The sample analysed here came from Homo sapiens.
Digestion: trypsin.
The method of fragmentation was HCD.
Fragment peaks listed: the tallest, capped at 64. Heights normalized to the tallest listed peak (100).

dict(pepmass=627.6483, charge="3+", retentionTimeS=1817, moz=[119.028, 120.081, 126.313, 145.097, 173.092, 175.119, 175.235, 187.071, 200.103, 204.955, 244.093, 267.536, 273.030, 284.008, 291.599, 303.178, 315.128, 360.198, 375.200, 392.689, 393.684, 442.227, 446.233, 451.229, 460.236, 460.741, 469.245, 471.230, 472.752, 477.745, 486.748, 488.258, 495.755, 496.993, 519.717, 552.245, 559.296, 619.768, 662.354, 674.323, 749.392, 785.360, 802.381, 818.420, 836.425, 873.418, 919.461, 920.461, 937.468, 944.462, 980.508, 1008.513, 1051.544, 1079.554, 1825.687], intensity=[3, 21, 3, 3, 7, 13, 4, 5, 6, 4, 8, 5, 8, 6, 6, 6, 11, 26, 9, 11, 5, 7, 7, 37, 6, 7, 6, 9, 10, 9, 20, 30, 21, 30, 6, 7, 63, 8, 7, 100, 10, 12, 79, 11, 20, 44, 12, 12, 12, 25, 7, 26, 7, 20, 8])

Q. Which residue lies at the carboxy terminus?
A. Arginine, R.

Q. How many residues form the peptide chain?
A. 18 residues.

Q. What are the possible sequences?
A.
* TLRGSFSSTAAQDAQGQR [0.99]

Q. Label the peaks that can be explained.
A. 175.12 y1, 303.18 y2, 360.20 y3, 488.26 y4, 559.30 y5, 674.32 y6, 802.38 y7, 873.42 y8, 944.46 y9, 662.35 b6, 749.39 b7, 375.20 b7++, 836.43 b8, 937.47 b9, 469.25 b9++, 1008.51 b10, 1079.55 b11, 471.23 y4-NH3, 785.36 y7-NH3, 392.69 y7-H2O++, 818.42 b8-H2O, 919.46 b9-H2O, 920.46 b9-NH3, 460.24 b9-H2O++, 495.76 b10-H2O++, 145.10 internal-TA-CO, 173.09 internal-TA, 187.07 internal-DA, 200.10 internal-AQ, 244.09 internal-QD, 315.13 internal-AQD, 120.08 Imm-F, 460.74 b9-H2O++ M+1

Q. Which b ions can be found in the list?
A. b6, b7, b8, b9, b10 and b11.

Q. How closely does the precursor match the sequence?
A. By calculation the m/z is 627.6452, which means an error of +5.0 ppm.

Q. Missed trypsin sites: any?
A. The sequence shows 1: after R3.

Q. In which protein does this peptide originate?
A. Integral membrane protein GPR180 (GPR180, Q86V85), residues 24 to 41.